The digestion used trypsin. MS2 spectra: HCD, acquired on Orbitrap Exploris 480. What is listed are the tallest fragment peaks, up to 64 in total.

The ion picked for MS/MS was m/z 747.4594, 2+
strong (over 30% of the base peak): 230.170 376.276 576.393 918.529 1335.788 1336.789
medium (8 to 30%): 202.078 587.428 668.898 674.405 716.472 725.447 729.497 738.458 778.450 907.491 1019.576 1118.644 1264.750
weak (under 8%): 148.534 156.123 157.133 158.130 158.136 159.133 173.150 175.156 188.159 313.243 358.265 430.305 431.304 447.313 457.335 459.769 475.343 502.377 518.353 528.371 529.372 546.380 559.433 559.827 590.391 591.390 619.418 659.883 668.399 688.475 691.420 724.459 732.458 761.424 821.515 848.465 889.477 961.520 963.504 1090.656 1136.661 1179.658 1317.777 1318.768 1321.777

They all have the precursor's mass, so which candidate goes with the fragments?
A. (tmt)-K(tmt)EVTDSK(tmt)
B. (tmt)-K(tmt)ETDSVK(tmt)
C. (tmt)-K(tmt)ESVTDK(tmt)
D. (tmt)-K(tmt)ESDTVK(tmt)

Candidate D.

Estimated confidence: confident, 99%
Ions assigned:
* 230.17 = intact tag
* 358.27 = y1-H2O
* 376.28 = y1
* 457.34 = y2-H2O
* 459.77 = b4++
* 475.34 = y2
* 559.43 = a1
* 559.83 = b6++
* 576.39 = y3
* 587.43 = b1
* 688.48 = a2
* 691.42 = y4
* 716.47 = b2
* 738.46 = precursor-H2O++
* 761.42 = y5-NH3
* 778.45 = y5
* 889.48 = y6-H2O
* 907.49 = y6
* 918.53 = b4
* 1019.58 = b5
* 1090.66 = a6
* 1118.64 = b6